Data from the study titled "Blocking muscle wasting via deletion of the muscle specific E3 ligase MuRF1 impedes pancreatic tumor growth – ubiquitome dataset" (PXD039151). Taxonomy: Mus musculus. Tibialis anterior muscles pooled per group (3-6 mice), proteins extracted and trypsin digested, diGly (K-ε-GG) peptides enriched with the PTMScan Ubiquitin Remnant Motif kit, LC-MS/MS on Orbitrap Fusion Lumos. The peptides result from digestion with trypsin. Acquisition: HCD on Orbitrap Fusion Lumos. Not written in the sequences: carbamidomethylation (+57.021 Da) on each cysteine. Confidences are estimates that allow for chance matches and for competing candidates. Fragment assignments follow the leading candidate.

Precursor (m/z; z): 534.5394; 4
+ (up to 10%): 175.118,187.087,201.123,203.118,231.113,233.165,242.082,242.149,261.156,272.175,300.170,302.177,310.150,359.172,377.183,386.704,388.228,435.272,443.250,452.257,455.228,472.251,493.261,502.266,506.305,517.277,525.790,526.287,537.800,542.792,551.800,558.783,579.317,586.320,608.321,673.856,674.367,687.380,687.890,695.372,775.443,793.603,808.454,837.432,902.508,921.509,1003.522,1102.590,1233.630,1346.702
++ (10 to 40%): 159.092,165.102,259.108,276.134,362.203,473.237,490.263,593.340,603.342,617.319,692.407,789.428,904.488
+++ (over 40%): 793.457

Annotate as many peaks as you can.
159.09,W immonium
261.16,y2
302.18,y5^2
310.15,b3
362.20,y3
386.70,y6-17^2
443.25,y7-17^2
472.25,y4-18
473.24,y4-17
490.26,y4
493.26,b9-18^2
502.27,b9^2
517.28,y8^2
542.79,b10-18^2
551.80,b10^2
586.32,y5-17
603.34,y5
608.32,b11-18^2
617.32,b11^2
673.86,b12^2
789.43,y6
902.51,y7
904.49,y15-18^2
1003.52,b9
1102.59,b10
1233.63,b11
1346.70,b12

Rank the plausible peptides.
TAHYKLTSTVMLWLQTNK
Confidence in the match: 0.99

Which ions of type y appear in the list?
y2, y3, y4, y5, y6, y7 and y8.

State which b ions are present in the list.
b3, b9, b10, b11 and b12.